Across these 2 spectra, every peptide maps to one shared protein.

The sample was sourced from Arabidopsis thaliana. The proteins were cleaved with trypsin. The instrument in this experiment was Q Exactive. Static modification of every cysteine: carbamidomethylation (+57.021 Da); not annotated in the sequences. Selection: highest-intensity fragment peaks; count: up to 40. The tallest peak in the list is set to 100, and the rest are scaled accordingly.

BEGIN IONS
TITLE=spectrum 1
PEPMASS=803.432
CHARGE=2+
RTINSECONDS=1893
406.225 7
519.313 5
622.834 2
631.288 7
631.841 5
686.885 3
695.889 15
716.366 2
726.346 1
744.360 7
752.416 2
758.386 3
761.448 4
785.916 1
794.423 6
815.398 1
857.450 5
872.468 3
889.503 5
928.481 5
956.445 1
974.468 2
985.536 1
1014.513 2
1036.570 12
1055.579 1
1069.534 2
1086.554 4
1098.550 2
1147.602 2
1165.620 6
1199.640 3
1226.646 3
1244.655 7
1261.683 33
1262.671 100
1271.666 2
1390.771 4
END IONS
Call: TNKPQ(+0.98)FQEIIASTK (very high)
Peak identities:
519.313  y5
761.448  y7 +EI
889.503  y8 +Q
1036.570  y9 +F
1165.620  y10 +Q(+0.98)
1262.671  y11 +P
631.841  y11++
1390.771  y12 +K
695.889  y12++
974.468  b8
1271.666  b11 +IIA
872.468  y8-NH3
1147.602  y10-H2O
1244.655  y11-H2O
622.834  y11-H2O++
686.885  y12-H2O++
956.445  b8-H2O
1069.534  b9-H2O
794.423  precursor-H2O++
744.360  int(PQ(+0.98)FQEI)

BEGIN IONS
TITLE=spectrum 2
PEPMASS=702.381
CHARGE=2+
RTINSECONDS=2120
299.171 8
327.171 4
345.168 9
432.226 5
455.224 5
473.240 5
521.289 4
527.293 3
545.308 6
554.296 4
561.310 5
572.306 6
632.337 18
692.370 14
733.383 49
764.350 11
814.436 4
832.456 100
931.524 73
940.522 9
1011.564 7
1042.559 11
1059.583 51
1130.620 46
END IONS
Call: SSVAQVVTSLQER (very high)
Peak identities:
432.226  y3 +QER
545.308  y4 +L
632.337  y5 +S
733.383  y6 +T
832.456  y7 +V
931.524  y8 +V
1059.583  y9 +Q
1130.620  y10 +A
473.240  b5
572.306  b6 +V
527.293  y4-H2O
1042.559  y9-NH3
521.289  y9-H2O++
327.171  b4-H2O
455.224  b5-H2O
554.296  b6-H2O
299.171  int(VAQ)

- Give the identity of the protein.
  ATP synthase subunit alpha, chloroplastic (atpA, P56757).

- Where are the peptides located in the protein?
  SSVAQVVTSLQER (204-216), TNKPQFQEIIASTK (467-480).

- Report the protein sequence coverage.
  5% (27 of 507 residues).